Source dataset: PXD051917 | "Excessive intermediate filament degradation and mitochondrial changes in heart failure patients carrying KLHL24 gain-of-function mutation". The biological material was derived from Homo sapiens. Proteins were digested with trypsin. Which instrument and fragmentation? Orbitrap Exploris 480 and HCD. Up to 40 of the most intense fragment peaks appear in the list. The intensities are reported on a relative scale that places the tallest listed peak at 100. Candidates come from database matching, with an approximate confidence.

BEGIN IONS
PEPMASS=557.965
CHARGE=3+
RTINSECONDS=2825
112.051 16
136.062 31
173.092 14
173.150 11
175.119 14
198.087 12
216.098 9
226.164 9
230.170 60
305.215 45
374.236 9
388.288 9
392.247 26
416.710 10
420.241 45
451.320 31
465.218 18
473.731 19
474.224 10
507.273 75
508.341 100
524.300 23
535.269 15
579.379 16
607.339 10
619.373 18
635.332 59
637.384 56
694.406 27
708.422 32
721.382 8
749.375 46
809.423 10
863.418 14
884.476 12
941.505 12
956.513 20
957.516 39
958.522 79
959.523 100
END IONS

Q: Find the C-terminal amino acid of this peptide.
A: K = lysine.

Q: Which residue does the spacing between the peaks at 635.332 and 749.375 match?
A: The step is 114.043; asparagine (N) has residue mass 114.043 and matches it.

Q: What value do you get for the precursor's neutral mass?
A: 1670.873 Da = 3 × (m/z − 1.00728).

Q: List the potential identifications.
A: [TMTpro]-SDQNNTAEGK[TMTpro] 99%

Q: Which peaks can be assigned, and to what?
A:
* 451.320 = y1+
* 226.164 = y1++
* 508.341 = y2+
* 637.384 = y3+
* 708.422 = y4+
* 392.247 = b1+
* 507.273 = b2+
* 635.332 = b3+
* 749.375 = b4+
* 863.418 = b5+
* 619.373 = y3-H2O+
* 607.339 = a3+
* 721.382 = a4+
* 173.092 = internal-TA
* 198.087 = internal-NT-H2O
* 216.098 = internal-NT
* 305.215 = intact tag